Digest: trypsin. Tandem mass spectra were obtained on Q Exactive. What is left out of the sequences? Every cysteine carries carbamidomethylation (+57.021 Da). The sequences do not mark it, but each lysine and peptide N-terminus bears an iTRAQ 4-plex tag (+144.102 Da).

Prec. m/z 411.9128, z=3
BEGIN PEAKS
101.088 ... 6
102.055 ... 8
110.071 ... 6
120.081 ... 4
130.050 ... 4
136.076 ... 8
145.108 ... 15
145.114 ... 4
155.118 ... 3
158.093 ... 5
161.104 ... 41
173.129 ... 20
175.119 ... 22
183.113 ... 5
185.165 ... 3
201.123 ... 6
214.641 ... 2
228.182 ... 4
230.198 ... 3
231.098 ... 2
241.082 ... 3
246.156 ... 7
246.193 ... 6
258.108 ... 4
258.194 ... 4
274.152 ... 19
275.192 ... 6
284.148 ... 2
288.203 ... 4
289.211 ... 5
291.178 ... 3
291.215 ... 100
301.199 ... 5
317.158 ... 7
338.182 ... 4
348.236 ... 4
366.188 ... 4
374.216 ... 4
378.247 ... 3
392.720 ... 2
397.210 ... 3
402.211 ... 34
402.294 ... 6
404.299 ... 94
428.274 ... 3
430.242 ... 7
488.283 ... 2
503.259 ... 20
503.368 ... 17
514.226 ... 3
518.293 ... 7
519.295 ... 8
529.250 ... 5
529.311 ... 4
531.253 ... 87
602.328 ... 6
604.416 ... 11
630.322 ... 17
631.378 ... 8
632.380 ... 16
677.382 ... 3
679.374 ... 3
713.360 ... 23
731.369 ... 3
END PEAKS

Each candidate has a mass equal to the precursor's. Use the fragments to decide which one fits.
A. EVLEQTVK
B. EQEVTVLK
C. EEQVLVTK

EQEVTVLK (B).

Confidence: near certain, 99%
Ion assignments: E immonium 102.055; intact tag 145.108; internal VT-CO 173.129; internal VT-H2O 183.113; internal VT 201.123; a1 246.156; internal QE 258.108; b1 274.152; y1 291.215; a2 374.216; b2 402.211; y2 404.299; a3 503.259; y3 503.368; b3-NH3 514.226; b3 531.253; a4 602.328; y4 604.416; b4 630.322; b5-H2O 713.360; b5 731.369